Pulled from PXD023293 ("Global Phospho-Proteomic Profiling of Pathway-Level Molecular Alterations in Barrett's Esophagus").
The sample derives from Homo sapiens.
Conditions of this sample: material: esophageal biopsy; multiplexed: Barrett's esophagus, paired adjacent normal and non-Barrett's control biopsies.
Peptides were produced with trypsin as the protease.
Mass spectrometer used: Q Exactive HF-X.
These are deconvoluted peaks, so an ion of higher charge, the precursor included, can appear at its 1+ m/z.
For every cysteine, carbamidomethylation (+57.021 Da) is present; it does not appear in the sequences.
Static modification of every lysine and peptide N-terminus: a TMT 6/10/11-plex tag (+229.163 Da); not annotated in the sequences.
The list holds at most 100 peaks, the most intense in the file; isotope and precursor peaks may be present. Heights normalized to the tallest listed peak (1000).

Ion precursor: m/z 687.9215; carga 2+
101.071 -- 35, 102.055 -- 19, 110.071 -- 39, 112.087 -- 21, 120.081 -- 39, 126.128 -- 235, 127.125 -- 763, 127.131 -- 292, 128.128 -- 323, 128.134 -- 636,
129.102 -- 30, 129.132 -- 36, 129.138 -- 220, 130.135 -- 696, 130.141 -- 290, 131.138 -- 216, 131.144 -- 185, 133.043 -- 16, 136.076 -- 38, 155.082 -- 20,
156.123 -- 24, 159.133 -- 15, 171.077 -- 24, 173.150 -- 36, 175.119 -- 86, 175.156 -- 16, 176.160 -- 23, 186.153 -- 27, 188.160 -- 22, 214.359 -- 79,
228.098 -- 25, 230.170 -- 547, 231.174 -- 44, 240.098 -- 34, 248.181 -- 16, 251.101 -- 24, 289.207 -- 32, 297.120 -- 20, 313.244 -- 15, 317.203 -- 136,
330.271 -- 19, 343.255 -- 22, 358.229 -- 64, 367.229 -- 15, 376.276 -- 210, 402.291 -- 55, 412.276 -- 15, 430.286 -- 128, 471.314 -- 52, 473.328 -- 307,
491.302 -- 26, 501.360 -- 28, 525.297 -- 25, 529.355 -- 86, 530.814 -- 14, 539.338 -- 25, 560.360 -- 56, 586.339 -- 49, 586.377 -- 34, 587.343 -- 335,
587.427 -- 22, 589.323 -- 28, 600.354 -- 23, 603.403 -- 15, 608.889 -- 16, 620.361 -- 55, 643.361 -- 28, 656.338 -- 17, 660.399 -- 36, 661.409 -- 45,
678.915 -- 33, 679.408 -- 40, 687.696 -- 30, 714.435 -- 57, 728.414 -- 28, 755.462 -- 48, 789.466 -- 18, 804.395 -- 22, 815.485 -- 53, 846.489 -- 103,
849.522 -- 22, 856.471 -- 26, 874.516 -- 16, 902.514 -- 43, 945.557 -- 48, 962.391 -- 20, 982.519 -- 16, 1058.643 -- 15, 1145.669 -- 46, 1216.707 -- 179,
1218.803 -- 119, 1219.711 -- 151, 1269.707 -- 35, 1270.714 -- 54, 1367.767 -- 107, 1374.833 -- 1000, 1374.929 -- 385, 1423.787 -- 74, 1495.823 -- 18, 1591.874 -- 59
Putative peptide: SLVGQTSPK, probability 99%
Modifications: only the fixed ones
Formula: C55[13C]8H109N13[15N]2O18
Error: +0.0 ppm
Bonds covered: 8 of 8
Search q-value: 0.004
From protein: Nucleolar protein 58 (NOP58, Q9Y2X3)
Taxon: Homo sapiens
Termini: one end was not made by the enzyme
Order taken from the database: none
Peak labels: 101.07 imm. Q; 126.13 reporter ion; 127.13 reporter ion; 127.13 reporter ion; 128.13 reporter ion; 128.13 reporter ion; 129.13 reporter ion; 129.14 reporter ion; 130.14 reporter ion; 130.14 reporter ion; 131.14 reporter ion; 131.14 reporter ion; 230.17 whole tag; 231.17 whole tag iso1; 289.21 a1; 317.20 b1; 376.28 y1; 402.29 a2; 412.28 b2-H2O; 430.29 b2; 473.33 y2; 501.36 a3; 529.36 b3; 560.36 y3; 586.38 b4; 661.41 y4; 678.92 prec-H2O(2+); 679.41 prec-NH3(2+); 714.44 b5; 789.47 y5; 815.49 b6; 846.49 y6; 874.52 a7; 902.51 b7; 945.56 y7; 1058.64 y8; 1374.83 prec